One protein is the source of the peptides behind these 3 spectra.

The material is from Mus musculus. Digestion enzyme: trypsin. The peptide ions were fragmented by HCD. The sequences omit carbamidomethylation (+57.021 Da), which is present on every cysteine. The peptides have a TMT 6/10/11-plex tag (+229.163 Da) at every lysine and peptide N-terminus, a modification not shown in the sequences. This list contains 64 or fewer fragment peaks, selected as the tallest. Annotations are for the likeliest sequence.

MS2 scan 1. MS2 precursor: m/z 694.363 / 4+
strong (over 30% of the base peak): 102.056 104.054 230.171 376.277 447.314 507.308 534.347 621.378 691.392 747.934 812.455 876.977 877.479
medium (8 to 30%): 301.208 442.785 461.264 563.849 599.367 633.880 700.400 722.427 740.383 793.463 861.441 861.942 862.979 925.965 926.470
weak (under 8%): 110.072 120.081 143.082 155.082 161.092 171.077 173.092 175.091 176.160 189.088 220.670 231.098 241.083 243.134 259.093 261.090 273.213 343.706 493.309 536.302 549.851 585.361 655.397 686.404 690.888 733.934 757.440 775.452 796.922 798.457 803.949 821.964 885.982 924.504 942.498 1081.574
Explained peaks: {"imm. E": 102.056, "imm. M": 104.054, "internal AT-18": 155.082, "internal TS-28": 161.092, "internal TS-18": 171.077, "internal AT": 173.092, "internal TS": 189.088, "intact tag": 230.171, "internal EE-28": 231.098, "internal EE-18": 241.083, "internal EL": 243.134, "internal EE": 259.093, "internal EM": 261.090, "a1": 273.213, "b1": 301.208, "y1": 376.277, "b4^2": 442.785, "y2": 447.314, "b5^2": 507.308, "y3": 534.347, "b6^2": 563.849, "b7^2": 599.367, "y4": 621.378, "b8-98^2": 633.880, "b9-98^2": 691.392, "y5": 722.427, "b9^2": 740.383, "b10-98^2": 747.934, "y6-18": 775.452, "y6": 793.463, "b10^2": 796.922, "b11-98^2": 812.455, "b11^2": 861.441, "b11^2 iso1": 861.942, "b12-98^2": 876.977, "b12-98^2 iso1": 877.479, "y7": 924.504, "b12^2": 925.965, "b13-98^2": 942.498}
Leading candidate: APKEELAS(ph)DLEEMATSSAK (very strong, 99%)

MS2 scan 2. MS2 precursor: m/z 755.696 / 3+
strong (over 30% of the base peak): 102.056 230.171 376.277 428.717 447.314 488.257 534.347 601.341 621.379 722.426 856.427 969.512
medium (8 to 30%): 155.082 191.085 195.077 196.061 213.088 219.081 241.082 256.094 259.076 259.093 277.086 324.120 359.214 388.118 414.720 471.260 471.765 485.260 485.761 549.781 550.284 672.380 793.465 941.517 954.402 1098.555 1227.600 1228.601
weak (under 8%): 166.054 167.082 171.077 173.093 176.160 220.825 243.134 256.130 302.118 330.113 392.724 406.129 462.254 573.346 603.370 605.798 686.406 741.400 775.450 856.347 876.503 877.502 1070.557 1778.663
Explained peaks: {"imm. E": 102.056, "internal AT-18": 155.082, "internal AT": 173.093, "internal M(ox)A-28": 191.085, "internal M(ox)A": 219.081, "intact tag": 230.171, "internal EE-18": 241.082, "internal EL": 243.134, "internal EM(ox)-18": 259.076, "internal EE": 259.093, "internal EM(ox)": 277.086, "b1": 359.214, "y1": 376.277, "internal EEM(ox)-18": 388.118, "internal EEM(ox)": 406.129, "y2": 447.314, "b2": 488.257, "y3": 534.347, "a3": 573.346, "b3": 601.341, "y4-18": 603.370, "y4": 621.379, "b4": 672.380, "y5": 722.426, "b5-98": 741.400, "y6-18": 775.450, "y6": 793.465, "b6-98": 856.427, "y7-64": 876.503, "b6": 954.402, "b7-98": 969.512, "b8-98": 1098.555, "b9-98": 1227.600, "b9-98 iso1": 1228.601}
Leading candidate: EELAS(ph)DLEEM(ox)ATSSAK (very strong, 99%)

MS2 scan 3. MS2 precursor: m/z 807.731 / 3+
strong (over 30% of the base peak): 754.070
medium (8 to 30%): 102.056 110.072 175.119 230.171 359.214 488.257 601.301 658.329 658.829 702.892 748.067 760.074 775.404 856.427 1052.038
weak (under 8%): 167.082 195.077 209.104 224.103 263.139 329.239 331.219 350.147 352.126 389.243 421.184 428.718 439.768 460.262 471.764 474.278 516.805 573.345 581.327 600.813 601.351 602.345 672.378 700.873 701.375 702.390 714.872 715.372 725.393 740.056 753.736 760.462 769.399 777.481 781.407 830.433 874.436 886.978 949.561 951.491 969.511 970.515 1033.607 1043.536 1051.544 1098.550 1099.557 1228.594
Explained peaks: {"imm. E": 102.056, "y1": 175.119, "intact tag": 230.171, "a1": 331.219, "b1": 359.214, "y5^2": 389.243, "y6^2": 439.768, "a2": 460.262, "b2": 488.257, "a3": 573.345, "b4": 672.378, "y5": 777.481, "b6-98": 856.427, "y7": 949.561, "b7-98": 969.511, "b8-98": 1098.550}
Leading candidate: EELAS(ph)DLEEM(ox)ATSSAKR (very strong, 98%)

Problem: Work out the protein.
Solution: Nucleolar protein 56 (Nop56, Q9D6Z1).

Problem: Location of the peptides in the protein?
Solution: APKEELASDLEEMATSSAK (506-524), EELASDLEEMATSSAK (509-524), EELASDLEEMATSSAKR (509-525).

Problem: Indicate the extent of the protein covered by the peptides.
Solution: 20/580 residues (3%).